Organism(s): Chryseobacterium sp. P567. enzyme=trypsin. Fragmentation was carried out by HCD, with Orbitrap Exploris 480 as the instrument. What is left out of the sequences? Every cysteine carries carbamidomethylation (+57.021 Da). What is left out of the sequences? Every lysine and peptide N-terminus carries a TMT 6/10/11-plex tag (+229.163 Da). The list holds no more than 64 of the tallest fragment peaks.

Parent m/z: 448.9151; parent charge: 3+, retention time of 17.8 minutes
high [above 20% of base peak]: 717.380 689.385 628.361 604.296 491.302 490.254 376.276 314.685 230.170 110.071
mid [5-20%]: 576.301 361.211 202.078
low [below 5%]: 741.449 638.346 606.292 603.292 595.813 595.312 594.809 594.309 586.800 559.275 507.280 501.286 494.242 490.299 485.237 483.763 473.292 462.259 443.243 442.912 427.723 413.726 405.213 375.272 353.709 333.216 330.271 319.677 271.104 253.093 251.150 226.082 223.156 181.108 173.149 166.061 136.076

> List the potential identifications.
MENLHDK
Est. probability: 99%

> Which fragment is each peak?
m/z 376.276: y1
m/z 491.302: y2
m/z 628.361: y3
m/z 314.685: y3++
m/z 741.449: y4
m/z 361.211: b1
m/z 490.254: b2
m/z 604.296: b3
m/z 717.380: b4
m/z 427.723: b5++
m/z 485.237: b6++
m/z 473.292: y2-H2O
m/z 483.763: y6-H2O++
m/z 333.216: a1
m/z 462.259: a2
m/z 576.301: a3
m/z 689.385: a4
m/z 442.912: parent-H2O+++
m/z 443.243: parent-NH3+++
m/z 223.156: int(LH-CO)
m/z 251.150: int(LH)
m/z 253.093: int(HD)
m/z 110.071: immonium H
m/z 230.170: tag ion